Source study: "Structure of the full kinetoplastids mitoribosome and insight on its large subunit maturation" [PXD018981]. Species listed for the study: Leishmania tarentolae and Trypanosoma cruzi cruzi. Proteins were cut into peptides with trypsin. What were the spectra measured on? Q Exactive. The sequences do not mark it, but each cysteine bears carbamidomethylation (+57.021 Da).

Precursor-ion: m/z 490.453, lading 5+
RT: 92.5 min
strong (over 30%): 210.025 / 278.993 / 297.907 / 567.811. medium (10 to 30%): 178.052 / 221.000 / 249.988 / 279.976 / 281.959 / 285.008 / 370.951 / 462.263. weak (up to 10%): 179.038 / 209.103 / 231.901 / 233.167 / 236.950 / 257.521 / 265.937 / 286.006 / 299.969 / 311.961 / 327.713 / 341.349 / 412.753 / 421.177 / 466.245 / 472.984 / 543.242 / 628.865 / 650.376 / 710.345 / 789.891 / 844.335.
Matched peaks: 543.24 is y4 | 844.34 is y7 +DAD | 209.10 is b2 +HA | 462.26 is b8^2 | 567.81 is b10^2 +PN
Proposed peptides:
* HAKGYRPIPNPILFDADAHCR | 90%
PTMs: only the fixed ones
Monoisotopic mass: 2447.2281 Da
Explained intensity: 18%
Cleavages seen: 5 of 20
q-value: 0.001
Observed mass: 2447.229 Da
Residues the ladder does not order: H1-A2, K3-I8, P9-N10, P11-F14, D15-D17, A18-R21